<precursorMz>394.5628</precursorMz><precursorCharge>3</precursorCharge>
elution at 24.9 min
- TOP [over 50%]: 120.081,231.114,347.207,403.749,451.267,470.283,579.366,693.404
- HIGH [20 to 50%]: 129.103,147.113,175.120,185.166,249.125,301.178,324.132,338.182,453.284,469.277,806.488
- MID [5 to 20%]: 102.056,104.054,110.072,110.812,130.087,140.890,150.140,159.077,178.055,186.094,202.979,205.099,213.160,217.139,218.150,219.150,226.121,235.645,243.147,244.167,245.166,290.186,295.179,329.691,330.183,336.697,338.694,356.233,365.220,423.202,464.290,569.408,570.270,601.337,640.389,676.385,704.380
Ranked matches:
  EFVINKLYR | 0.99
Theoretical neutral mass: 1180.6604 Da
Explained intensity: 53%
Backbone bonds with an ion: 7 of 8
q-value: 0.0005
Protein: (2R)-sulfolactate sulfo-lyase subunit beta (SAMN02745219_00775, A0A1M6CVZ7)
Location: 377-385
Measured neutral mass: 1180.667 Da
Peak annotations: {"y5": 693.404, "F immonium": 120.081, "y6^2": 403.749, "y3": 451.267, "y5^2": 347.207, "y4": 579.366, "y7^2": 453.284, "int. VI-28": 185.166, "y2": 338.182, "y6": 806.488, "y1": 175.120, "a2": 249.125, "y5-17^2": 338.694, "y5-17": 676.385, "y4^2": 290.186, "int. VI": 213.160, "a1": 102.056, "int. INK": 356.233, "int. NK": 243.147}

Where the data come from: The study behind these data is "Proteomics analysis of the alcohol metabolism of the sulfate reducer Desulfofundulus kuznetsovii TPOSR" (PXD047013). The sample was obtained from Desulfofundulus sp. TPOSR. Recorded for this sample: strain: TPOSR (DSM 110707); genome: GCF_011393055.1; material: cells; treatment: lactate (20 mM) as electron donor; time: mid-exponential phase. Digestion of the proteins employed trypsin. Fragmentation: HCD; instrument: Orbitrap Exploris 480.